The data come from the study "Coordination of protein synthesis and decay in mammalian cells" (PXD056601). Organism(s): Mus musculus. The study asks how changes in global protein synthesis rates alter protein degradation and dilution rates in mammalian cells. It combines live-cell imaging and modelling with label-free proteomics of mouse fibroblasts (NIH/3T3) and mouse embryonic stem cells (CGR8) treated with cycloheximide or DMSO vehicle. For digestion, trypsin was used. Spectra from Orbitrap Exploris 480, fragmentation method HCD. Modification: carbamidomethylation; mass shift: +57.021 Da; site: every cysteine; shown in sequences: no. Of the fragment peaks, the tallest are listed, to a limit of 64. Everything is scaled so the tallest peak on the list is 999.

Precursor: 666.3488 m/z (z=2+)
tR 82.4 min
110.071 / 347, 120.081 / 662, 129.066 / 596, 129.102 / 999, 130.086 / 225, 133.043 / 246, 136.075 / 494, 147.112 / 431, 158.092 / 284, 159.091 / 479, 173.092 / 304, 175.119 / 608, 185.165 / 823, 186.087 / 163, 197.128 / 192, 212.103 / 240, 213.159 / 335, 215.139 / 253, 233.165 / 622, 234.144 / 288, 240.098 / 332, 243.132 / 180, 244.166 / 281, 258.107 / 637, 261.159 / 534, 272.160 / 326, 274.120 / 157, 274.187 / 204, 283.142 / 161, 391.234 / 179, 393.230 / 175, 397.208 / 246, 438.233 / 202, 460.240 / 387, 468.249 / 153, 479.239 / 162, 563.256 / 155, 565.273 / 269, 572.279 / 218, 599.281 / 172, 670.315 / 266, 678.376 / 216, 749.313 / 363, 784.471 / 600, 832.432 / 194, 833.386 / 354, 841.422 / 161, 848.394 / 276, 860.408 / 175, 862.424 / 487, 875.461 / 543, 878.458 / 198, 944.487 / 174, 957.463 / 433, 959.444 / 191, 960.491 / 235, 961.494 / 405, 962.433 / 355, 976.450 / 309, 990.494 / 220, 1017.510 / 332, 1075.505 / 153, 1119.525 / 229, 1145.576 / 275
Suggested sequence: VLEDPSSNVFPK 0.90
Elemental formula: C60H94N14O20
Calculated mass: 1330.6769 Da
Mass error: +4.6 ppm
Cleavages seen: 6 of 11
Source protein: Protein-associating with the carboxyl-terminal domain of ezrin (Scyl3, Q9DBQ7)
Taxon: Mus musculus
Assigned peaks: 129.102 [y(1)-H2O], 185.165 [a(2)], 120.081 [imm F], 875.461 [y(8)], 147.112 [y(1)], 213.159 [b(2)], 244.166 [y(2)], 1119.525 [y(10)], 130.086 [y(1)-NH3], 990.494 [y(9)], 438.233 [y(8)^2], 391.234 [y(3)]